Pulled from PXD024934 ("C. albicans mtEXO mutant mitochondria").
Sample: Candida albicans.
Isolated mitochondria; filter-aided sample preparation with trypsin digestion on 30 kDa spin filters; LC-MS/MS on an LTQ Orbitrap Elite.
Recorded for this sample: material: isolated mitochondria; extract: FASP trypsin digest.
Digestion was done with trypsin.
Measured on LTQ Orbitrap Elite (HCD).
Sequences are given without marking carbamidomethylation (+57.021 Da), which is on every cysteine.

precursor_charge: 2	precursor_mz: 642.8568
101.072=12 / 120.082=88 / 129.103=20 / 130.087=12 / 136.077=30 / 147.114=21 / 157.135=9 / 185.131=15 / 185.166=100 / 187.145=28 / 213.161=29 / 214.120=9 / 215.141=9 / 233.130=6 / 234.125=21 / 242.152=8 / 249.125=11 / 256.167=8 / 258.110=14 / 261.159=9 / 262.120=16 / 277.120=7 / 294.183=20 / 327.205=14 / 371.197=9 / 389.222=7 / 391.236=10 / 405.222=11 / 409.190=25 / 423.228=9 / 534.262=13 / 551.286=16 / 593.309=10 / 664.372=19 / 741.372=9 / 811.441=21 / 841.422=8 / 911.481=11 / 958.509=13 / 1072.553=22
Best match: LVNFFIQEFK
Confidence: 99%
Modified residues: none | Calculated monoisotopic mass: 1283.6914 Da | Mass error: +5.9 ppm | Explained intensity: 76% | Bond coverage: 8 of 9 | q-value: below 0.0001 | Order not shown by the fragments: L1-V2
Annotated peaks: a(2) 185.166; immonium F 120.082; b(2) 213.161; NFF internal 409.190; y(8) 1072.553; NF-28 internal 234.125; y(1) 147.114; y(6) 811.441; y(2) 294.183; y(1)-18 129.103; y(5) 664.372; y(4) 551.286; NF internal 262.120; QE internal 258.110; b(3) 327.205; y(4)-17 534.262; y(7) 958.509; y(1)-17 130.087; immonium Q 101.072; EF-28 internal 249.125; y(3) 423.228; VN internal 214.120; IQE internal 371.197; IQ internal 242.152; EF internal 277.120; FIQ internal 389.222